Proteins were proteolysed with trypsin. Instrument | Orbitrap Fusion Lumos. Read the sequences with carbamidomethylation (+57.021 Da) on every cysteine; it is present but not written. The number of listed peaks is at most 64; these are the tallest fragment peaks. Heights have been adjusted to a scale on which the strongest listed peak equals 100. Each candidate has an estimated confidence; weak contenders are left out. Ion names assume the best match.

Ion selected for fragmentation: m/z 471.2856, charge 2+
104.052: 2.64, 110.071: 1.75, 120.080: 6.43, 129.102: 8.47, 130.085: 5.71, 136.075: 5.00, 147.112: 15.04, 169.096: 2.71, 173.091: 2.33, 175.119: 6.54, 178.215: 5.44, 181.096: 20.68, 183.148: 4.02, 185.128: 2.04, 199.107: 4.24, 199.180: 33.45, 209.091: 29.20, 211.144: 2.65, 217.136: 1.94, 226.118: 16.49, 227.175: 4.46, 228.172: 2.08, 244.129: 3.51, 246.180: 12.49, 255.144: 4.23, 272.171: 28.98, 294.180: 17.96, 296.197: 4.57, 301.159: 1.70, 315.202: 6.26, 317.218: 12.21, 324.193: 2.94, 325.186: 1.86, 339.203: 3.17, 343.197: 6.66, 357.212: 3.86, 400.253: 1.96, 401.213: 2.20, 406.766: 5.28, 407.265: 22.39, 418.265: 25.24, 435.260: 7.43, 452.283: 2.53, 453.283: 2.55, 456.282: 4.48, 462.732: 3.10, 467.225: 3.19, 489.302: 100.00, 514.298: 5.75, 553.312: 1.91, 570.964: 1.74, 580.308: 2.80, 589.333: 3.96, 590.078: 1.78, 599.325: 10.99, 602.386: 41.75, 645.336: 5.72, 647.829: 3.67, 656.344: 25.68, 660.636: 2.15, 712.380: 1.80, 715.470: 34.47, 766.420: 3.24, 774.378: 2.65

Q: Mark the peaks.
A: y5 (489.30), y6 (602.39), y7 (715.47), int LI-CO (199.18), b2-H2O (209.09), y4 (418.27), int ATA-H2O (226.12), y1 (147.11), y2 (246.18), y3 (317.22), y1-H2O (129.10), b4-H2O (435.26), int ATAV (343.20), y1-NH3 (130.09), y8^2+ (406.77), int LI (227.18), a2 (199.11), int PL-CO (183.15), int IATA (357.21), int ATA (244.13), int PL (211.14), int AT (173.09), y2-H2O (228.17), int IA (185.13), y4-H2O (400.25)

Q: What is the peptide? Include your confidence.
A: EPLIATAVK (prob. 0.99)
Looks chimeric with: VNGRPLEMIEPR (3+), giving y1 (175.12), y2 (272.17), y3 (401.21), y4 (514.30), y5 (645.34), b7 (766.42), y6 (774.38)